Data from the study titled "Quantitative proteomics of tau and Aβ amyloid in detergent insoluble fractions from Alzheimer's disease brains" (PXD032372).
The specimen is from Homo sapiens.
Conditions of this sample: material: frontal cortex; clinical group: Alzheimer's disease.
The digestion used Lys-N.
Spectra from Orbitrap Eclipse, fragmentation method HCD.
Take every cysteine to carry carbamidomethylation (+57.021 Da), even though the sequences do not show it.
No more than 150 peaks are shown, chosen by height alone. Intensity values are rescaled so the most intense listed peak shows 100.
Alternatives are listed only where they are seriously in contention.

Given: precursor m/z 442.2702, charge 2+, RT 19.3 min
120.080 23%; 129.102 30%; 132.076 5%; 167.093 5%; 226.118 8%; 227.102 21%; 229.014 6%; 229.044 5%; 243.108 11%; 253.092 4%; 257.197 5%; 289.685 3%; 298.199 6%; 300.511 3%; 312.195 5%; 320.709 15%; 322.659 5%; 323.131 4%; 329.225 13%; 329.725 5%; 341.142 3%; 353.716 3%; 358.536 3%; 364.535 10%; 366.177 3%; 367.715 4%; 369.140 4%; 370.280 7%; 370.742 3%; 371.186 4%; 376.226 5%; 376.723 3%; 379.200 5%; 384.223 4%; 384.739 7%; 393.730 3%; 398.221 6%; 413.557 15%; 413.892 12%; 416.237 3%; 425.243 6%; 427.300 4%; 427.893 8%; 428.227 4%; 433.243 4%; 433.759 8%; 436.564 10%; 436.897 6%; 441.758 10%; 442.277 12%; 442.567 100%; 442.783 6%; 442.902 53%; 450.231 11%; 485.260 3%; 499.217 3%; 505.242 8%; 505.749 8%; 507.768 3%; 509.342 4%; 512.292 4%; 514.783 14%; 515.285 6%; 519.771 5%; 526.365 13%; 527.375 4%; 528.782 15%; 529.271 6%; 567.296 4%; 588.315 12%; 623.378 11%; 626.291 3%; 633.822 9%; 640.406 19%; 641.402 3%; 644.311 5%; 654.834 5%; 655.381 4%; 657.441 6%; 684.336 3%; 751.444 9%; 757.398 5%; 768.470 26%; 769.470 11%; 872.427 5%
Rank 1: KKIGVNQP
Chance of being right: 99%
Modifications: none
Theoretical neutral mass: 882.5287 Da
Error: -3.2 ppm
Explained intensity: 24%
Cleavages seen: 6 of 7
From protein: T-complex protein 1 subunit beta (CCT2, P78371)
Species: Homo sapiens
Order not shown by the fragments: none
Labelled peaks: 226.118 [y2-H2O], 227.102 [y2-NH3], 257.197 [b2], 312.195 [b6-NH3++], 320.709 [b6++], 341.142 [y3-NH3], 370.280 [b3], 376.226 [b7-NH3++], 384.223 [IGVN internal], 384.739 [b7++], 427.300 [b4], 433.759 [parent-NH3++], 509.342 [b5-NH3], 526.365 [b5], 623.378 [b6-NH3], 640.406 [b6], 751.444 [b7-NH3], 768.470 [b7], 769.470 [b7 13C]